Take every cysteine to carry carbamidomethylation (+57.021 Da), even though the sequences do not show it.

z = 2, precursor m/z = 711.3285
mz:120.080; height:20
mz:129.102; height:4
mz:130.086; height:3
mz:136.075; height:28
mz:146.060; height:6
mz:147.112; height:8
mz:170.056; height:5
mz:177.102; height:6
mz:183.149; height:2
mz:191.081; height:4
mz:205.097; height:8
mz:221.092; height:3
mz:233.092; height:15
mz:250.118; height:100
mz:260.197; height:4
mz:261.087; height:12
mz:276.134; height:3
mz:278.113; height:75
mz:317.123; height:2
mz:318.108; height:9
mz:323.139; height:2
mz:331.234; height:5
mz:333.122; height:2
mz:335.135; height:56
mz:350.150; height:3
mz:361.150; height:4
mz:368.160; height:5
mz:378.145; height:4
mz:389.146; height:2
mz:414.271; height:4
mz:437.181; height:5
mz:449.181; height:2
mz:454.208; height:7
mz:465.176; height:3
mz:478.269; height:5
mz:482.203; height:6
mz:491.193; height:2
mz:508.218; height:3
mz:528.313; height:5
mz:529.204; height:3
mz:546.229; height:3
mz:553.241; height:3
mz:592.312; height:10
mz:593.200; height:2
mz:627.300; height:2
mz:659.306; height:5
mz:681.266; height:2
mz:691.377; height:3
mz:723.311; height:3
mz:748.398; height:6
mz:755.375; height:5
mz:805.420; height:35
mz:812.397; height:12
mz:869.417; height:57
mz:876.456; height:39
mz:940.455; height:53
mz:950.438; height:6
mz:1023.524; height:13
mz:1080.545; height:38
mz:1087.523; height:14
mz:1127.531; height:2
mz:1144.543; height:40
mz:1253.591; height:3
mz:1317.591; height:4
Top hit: NYGFAGGYNM(ox)ALK, 0.99
Calculated mass: 1420.6445 Da | Error: -1.5 ppm | Share of listed intensity explained: 88% | Bonds covered: 11 of 12 | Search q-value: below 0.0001 | Residues whose order the peaks leave open: N1-Y2
Peak identities:
mz:120.080; height:20; ion:immonium F
mz:129.102; height:4; ion:y1-H2O
mz:130.086; height:3; ion:y1-NH3
mz:136.075; height:28; ion:immonium Y
mz:146.060; height:6; ion:unknown
mz:147.112; height:8; ion:y1
mz:170.056; height:5; ion:unknown
mz:177.102; height:6; ion:int. GF-CO
mz:183.149; height:2; ion:unknown
mz:191.081; height:4; ion:unknown
mz:205.097; height:8; ion:int. GF
mz:221.092; height:3; ion:int. YG
mz:233.092; height:15; ion:unknown
mz:250.118; height:100; ion:a2
mz:260.197; height:4; ion:y2
mz:261.087; height:12; ion:b2-NH3
mz:276.134; height:3; ion:int. GFA
mz:278.113; height:75; ion:b2
mz:317.123; height:2; ion:b3-H2O
mz:318.108; height:9; ion:b3-NH3
mz:323.139; height:2; ion:unknown
mz:331.234; height:5; ion:y3
mz:333.122; height:2; ion:int. NM(ox)A
mz:335.135; height:56; ion:b3
mz:350.150; height:3; ion:unknown
mz:361.150; height:4; ion:unknown
mz:368.160; height:5; ion:int. YGF
mz:378.145; height:4; ion:unknown
mz:389.146; height:2; ion:unknown
mz:414.271; height:4; ion:y4-CH4SO
mz:437.181; height:5; ion:unknown
mz:449.181; height:2; ion:unknown
mz:454.208; height:7; ion:a4
mz:465.176; height:3; ion:b4-NH3
mz:478.269; height:5; ion:y4
mz:482.203; height:6; ion:b4
mz:491.193; height:2; ion:unknown
mz:508.218; height:3; ion:unknown
mz:528.313; height:5; ion:y5-CH4SO
mz:529.204; height:3; ion:unknown
mz:546.229; height:3; ion:unknown
mz:553.241; height:3; ion:b5
mz:592.312; height:10; ion:y5
mz:593.200; height:2; ion:unknown
mz:627.300; height:2; ion:unknown
mz:659.306; height:5; ion:unknown
mz:681.266; height:2; ion:unknown
mz:691.377; height:3; ion:y6-CH4SO
mz:723.311; height:3; ion:unknown
mz:748.398; height:6; ion:y7-CH4SO
mz:755.375; height:5; ion:y6
mz:805.420; height:35; ion:y8-CH4SO
mz:812.397; height:12; ion:y7
mz:869.417; height:57; ion:y8
mz:876.456; height:39; ion:y9-CH4SO
mz:940.455; height:53; ion:y9
mz:950.438; height:6; ion:unknown
mz:1023.524; height:13; ion:y10-CH4SO
mz:1080.545; height:38; ion:y11-CH4SO
mz:1087.523; height:14; ion:y10
mz:1127.531; height:2; ion:unknown
mz:1144.543; height:40; ion:y11
mz:1253.591; height:3; ion:unknown
mz:1317.591; height:4; ion:unknown

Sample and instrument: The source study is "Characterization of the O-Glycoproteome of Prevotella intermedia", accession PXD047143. The material is from Prevotella intermedia ATCC 25611 = DSM 20706. Recorded for this sample: strain: ATCC 25611. Enzymatic digestion was performed using trypsin. Acquisition instrument: Orbitrap Fusion Lumos.